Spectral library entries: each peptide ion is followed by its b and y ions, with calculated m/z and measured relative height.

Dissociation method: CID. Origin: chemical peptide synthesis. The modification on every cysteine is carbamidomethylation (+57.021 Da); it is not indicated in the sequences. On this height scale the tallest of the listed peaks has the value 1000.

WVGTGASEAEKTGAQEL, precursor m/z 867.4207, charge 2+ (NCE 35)
(261.145,20) [y2]
(286.155,90) [b2]
(343.176,40) [b3]
(389.203,80) [y3]
(438.227,10) [y8²⁺]
(444.224,60) [b4]
(460.240,30) [y4]
(501.246,40) [b5]
(517.262,60) [y5]
(538.267,10) [y10²⁺]
(558.770,20) [b11²⁺]
(572.283,130) [b6]
(581.783,10) [y11²⁺]
(617.302,20) [y12²⁺]
(618.309,260) [y6]
(637.804,20) [b13²⁺]
(645.812,30) [y13²⁺]
(659.315,210) [b7]
(673.323,60) [b14²⁺]
(696.336,50) [y14²⁺]
(724.847,690) [y15²⁺]
(737.352,340) [b15²⁺]
(746.404,710) [y7]
(774.381,160) [y16²⁺]
(788.357,320) [b8]
(801.873,1000) [b16²⁺]
(859.394,80) [b9]
(875.447,330) [y8]
(946.484,620) [y9]
(988.437,290) [b10]
(1075.527,340) [y10]
(1116.532,380) [b11]
(1162.559,720) [y11]
(1217.580,240) [b12]
(1233.596,190) [y12]
(1274.601,140) [b13]
(1290.617,360) [y13]
(1345.638,390) [b14]
(1391.665,140) [y14]
(1448.686,620) [y15]
(1473.697,130) [b15]

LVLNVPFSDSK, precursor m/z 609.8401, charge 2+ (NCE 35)
(213.160,140) [b2]
(234.145,40) [y2]
(326.244,50) [b3]
(349.172,10) [y3]
(436.204,30) [y4]
(440.287,70) [b4]
(447.222,10) [y8²⁺]
(503.764,330) [y9²⁺]
(539.355,330) [b5]
(553.298,30) [y10²⁺]
(583.272,30) [y5]
(680.325,1000) [y6]
(779.393,170) [y7]
(783.476,10) [b7]
(870.508,10) [b8]
(893.436,290) [y8]
(985.535,50) [b9]
(1006.520,550) [y9]

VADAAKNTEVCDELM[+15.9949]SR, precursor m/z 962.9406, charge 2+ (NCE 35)
(286.140,40) [b3]
(357.177,70) [b4]
(386.203,10) [b8²⁺]
(409.186,70) [y3]
(428.214,230) [b5]
(522.270,100) [y4]
(556.309,100) [b6]
(651.313,600) [y5]
(670.352,190) [b7]
(685.290,10) [y11²⁺]
(702.309,50) [b13²⁺]
(749.337,410) [y12²⁺]
(758.851,10) [b14²⁺]
(766.340,180) [y6]
(771.400,110) [b8]
(784.856,170) [y13²⁺]
(820.374,820) [y14²⁺]
(877.888,280) [y15²⁺]
(900.442,220) [b9]
(913.406,120) [y16²⁺]
(926.371,550) [y7]
(999.511,200) [b10]
(1025.439,490) [y8]
(1154.482,350) [y9]
(1159.541,70) [b11]
(1255.529,520) [y10]
(1274.568,570) [b12]
(1369.572,1000) [y11]
(1403.611,70) [b13]
(1497.667,220) [y12]
(1516.695,70) [b14]
(1568.704,70) [y13]
(1663.730,30) [b15]
(1750.762,20) [b16]

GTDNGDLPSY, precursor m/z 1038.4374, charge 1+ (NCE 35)
(366.166,150) [y3]
(445.168,40) [b5]
(479.250,230) [y4]
(560.195,30) [b6]
(594.277,40) [y5]
(651.298,10) [y6]
(673.279,1000) [b7]
(765.341,40) [y7]
(770.332,30) [b8]
(857.364,190) [b9]
(880.368,50) [y8]

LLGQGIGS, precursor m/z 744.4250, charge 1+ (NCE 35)
(227.175,50) [b2]
(276.155,20) [y3]
(284.197,150) [b3]
(333.177,30) [y4]
(412.255,220) [b4]
(461.235,90) [y5]
(469.277,190) [b5]
(518.257,490) [y6]
(582.361,1000) [b6]
(631.341,50) [y7]
(639.382,220) [b7]

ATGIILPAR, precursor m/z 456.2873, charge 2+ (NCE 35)
(173.092,50) [b2]
(175.119,50) [y1]
(230.114,20) [b3]
(343.198,800) [b4]
(370.245,50) [y7²⁺]
(420.769,30) [y8²⁺]
(569.377,1000) [y5]
(682.461,20) [y6]
(739.482,190) [y7]

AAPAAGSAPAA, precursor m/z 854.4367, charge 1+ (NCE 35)
(240.134,10) [b3]
(311.171,20) [b4]
(329.182,190) [y4]
(382.208,30) [b5]
(439.230,20) [b6]
(473.235,90) [y6]
(526.262,880) [b7]
(544.273,60) [y7]
(597.299,310) [b8]
(615.310,120) [y8]
(694.352,280) [b9]
(712.362,430) [y9]
(765.389,1000) [b10]
(783.400,80) [y10]

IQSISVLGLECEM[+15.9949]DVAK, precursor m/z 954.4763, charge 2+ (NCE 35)
(317.218,10) [y3]
(329.182,20) [b3]
(432.245,30) [y4]
(442.266,10) [b4]
(529.298,10) [b5]
(579.281,50) [y5]
(628.366,50) [b6]
(708.323,50) [y6]
(741.451,50) [b7]
(790.389,10) [y14²⁺]
(798.472,30) [b8]
(833.905,60) [y15²⁺]
(868.354,250) [y7]
(897.934,30) [y16²⁺]
(911.556,70) [b9]
(997.396,370) [y8]
(1040.599,40) [b10]
(1110.481,180) [y9]
(1167.502,1000) [y10]
(1200.629,10) [b11]
(1280.586,490) [y11]
(1379.655,80) [y12]
(1466.687,200) [y13]
(1476.707,20) [b13]
(1579.771,30) [y14]
(1591.734,20) [b14]
(1666.803,70) [y15]
(1690.803,50) [b15]
(1761.840,30) [b16]

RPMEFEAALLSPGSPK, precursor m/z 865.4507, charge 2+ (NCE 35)
(244.166,34) [y2]
(254.161,11) [b2]
(331.198,34) [y3]
(388.219,23) [y4]
(399.740,11) [y8²⁺]
(466.718,11) [b8²⁺]
(485.272,517) [y5]
(514.244,46) [b4]
(523.260,34) [b9²⁺]
(572.304,264) [y6]
(579.802,34) [b10²⁺]
(623.318,23) [b11²⁺]
(661.313,34) [b5]
(671.845,11) [b12²⁺]
(685.388,80) [y7]
(743.872,34) [b14²⁺]
(787.400,11) [y15²⁺]
(790.355,161) [b6]
(792.398,34) [b15²⁺]
(798.472,69) [y8]
(932.429,149) [b8]
(940.546,103) [y10]
(1045.514,241) [b9]
(1069.589,34) [y11]
(1158.598,506) [b10]
(1216.657,57) [y12]
(1245.630,1000) [b11]
(1345.700,34) [y13]
(1399.704,69) [b13]
(1476.740,34) [y14]
(1486.736,448) [b14]
(1573.793,69) [y15]
(1583.789,23) [b15]

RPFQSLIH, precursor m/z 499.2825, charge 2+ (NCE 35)
(156.077,300) [y1]
(254.161,30) [b2]
(269.161,80) [y2]
(365.206,30) [b6²⁺]
(382.245,10) [y3]
(421.748,40) [b7²⁺]
(469.277,80) [y4]
(529.288,30) [b4]
(616.320,30) [b5]
(729.404,200) [b6]
(744.404,20) [y6]
(841.457,30) [y7]
(842.488,1000) [b7]

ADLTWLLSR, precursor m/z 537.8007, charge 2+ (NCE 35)
(175.119,70) [y1]
(187.071,50) [b2]
(244.663,30) [y4²⁺]
(262.151,600) [y2]
(300.155,110) [b3]
(337.703,20) [y5²⁺]
(375.235,540) [y3]
(388.227,10) [y6²⁺]
(401.203,370) [b4]
(444.769,280) [y7²⁺]
(488.319,820) [y4]
(502.282,20) [y8²⁺]
(587.282,250) [b5]
(674.398,1000) [y5]
(700.366,350) [b6]
(775.446,580) [y6]
(813.451,520) [b7]
(888.530,180) [y7]
(900.483,90) [b8]

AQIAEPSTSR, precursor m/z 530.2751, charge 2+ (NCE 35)
(175.119,10) [y1]
(200.103,400) [b2]
(262.151,20) [y2]
(274.145,40) [y5²⁺]
(313.187,330) [b3]
(363.199,30) [y3]
(384.224,190) [b4]
(430.727,90) [y8²⁺]
(450.231,20) [y4]
(494.757,20) [y9²⁺]
(513.267,720) [b5]
(547.283,1000) [y5]
(676.326,410) [y6]
(697.352,170) [b7]
(747.363,920) [y7]
(798.399,10) [b8]
(860.447,790) [y8]
(885.431,10) [b9]

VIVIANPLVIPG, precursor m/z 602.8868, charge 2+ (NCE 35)
(173.092,110) [y2]
(213.160,20) [b2]
(286.176,110) [y3]
(312.228,30) [b3]
(425.312,30) [b4]
(496.349,50) [b5]
(595.381,50) [y6]
(610.392,20) [b6]
(709.424,50) [y7]
(780.461,30) [y8]
(820.529,50) [b8]
(893.545,30) [y9]
(919.598,280) [b9]
(992.614,40) [y10]
(1032.682,1000) [b10]